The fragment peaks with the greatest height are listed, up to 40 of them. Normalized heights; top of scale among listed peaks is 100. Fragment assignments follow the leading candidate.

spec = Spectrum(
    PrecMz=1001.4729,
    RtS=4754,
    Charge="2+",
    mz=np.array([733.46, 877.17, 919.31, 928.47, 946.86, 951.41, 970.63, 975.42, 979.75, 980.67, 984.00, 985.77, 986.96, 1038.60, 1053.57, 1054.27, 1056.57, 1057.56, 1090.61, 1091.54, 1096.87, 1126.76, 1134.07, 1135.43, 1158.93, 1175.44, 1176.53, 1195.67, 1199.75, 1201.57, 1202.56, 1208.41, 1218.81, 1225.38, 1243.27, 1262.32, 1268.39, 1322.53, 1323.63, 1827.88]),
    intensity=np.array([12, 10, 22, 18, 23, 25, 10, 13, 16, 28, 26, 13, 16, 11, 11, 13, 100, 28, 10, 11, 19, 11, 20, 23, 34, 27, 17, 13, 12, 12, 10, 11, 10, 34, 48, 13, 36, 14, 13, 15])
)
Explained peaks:
y11: 1056.57
y11 isotope: 1057.56
b9-18: 928.47
b19: 1827.88
y11-18: 1038.60
Sequence: C(pyrocam)IGAIAM(ox)TEPGAGSDLQGVR - 0.30 or none of these - 0.70
Observed mass: 2000.931 Da

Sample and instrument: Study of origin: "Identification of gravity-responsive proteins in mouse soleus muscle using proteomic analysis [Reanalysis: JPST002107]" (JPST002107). Organism(s): Mus musculus. Sample details: strain: C57BL/6J; material: soleus muscle; treatment: hypergravity. Digestion enzyme: trypsin. Note that the instrument was LTQ Orbitrap Elite. Low-resolution MS/MS; allow 0.5 m/z on fragment masses.